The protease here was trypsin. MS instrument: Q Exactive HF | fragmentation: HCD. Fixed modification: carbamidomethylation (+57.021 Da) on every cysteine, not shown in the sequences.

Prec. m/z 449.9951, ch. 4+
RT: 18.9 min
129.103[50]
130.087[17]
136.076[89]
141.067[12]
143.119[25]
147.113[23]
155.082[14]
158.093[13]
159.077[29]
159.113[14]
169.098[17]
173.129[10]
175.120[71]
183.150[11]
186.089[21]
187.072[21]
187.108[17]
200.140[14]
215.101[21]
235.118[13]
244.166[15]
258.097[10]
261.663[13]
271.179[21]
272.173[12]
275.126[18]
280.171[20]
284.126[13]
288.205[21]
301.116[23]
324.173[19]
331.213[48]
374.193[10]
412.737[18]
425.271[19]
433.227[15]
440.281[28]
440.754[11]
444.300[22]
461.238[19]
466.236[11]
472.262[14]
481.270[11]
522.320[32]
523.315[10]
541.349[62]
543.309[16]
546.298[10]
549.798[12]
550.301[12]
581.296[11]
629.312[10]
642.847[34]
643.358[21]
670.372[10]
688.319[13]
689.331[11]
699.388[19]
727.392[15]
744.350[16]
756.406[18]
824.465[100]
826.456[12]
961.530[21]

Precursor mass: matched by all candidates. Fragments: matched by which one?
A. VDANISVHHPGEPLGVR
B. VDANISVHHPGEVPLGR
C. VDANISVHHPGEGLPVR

Answer: A
Matched b and y ions by option: 14 for A, 12 for B and 12 for C.

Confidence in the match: very strong
Fragment annotation: y1-NH3 at 158.093, y1 at 175.120, a2 at 187.108, b2 at 215.101, y5²⁺ at 271.179, int PGE at 284.126, int DAN at 301.116, y3 at 331.213, int VHH at 374.193, y8²⁺ at 412.737, y4 at 444.300, y9-H2O²⁺ at 472.262, y9²⁺ at 481.270, y5 at 541.349, y10²⁺ at 549.798, y10²⁺ iso1 at 550.301, y12²⁺ at 642.847, y13²⁺ at 699.388, y14²⁺ at 756.406, y8 at 824.465, y9 at 961.530